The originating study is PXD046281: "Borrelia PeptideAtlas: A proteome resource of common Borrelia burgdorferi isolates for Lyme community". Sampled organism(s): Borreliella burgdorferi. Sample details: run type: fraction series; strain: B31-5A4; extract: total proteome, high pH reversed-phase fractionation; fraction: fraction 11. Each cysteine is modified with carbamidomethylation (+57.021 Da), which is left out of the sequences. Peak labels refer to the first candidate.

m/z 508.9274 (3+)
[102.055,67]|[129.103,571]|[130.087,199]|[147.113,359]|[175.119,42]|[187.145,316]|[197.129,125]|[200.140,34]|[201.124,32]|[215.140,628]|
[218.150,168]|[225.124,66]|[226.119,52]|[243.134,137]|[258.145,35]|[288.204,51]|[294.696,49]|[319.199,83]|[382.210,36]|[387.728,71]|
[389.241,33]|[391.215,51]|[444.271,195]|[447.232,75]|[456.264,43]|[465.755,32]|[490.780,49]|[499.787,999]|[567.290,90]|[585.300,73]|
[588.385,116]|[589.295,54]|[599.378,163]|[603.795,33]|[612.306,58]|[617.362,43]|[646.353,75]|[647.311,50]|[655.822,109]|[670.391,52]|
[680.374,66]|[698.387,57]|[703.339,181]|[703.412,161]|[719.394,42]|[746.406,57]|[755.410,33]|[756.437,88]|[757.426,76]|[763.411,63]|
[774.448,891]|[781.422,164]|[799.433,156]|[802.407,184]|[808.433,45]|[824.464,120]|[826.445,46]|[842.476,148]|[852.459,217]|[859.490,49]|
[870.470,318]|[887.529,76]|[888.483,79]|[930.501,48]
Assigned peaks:
774.448 → y(7)
129.103 → y(1)-H2O
147.113 → y(1)
130.087 → y(1)-NH3
444.271 → y(8)++
218.150 → y(2)
703.412 → y(6)
588.385 → y(5)
756.437 → y(7)-H2O
319.199 → y(3)
757.426 → y(7)-NH3
887.529 → y(8)
387.728 → y(7)++
294.696 → y(5)++
456.264 → LADR internal
200.140 → y(2)-H2O
603.795 → b(10)++
201.124 → y(2)-NH3
Rank 1: DM(+15.99)N(+0.98)FLLADRITAK, probability 45% or DM(+15.99)N(+0.98)FLALDRITAK, probability 25%
The peaks leave doubt about the order of one residue pair.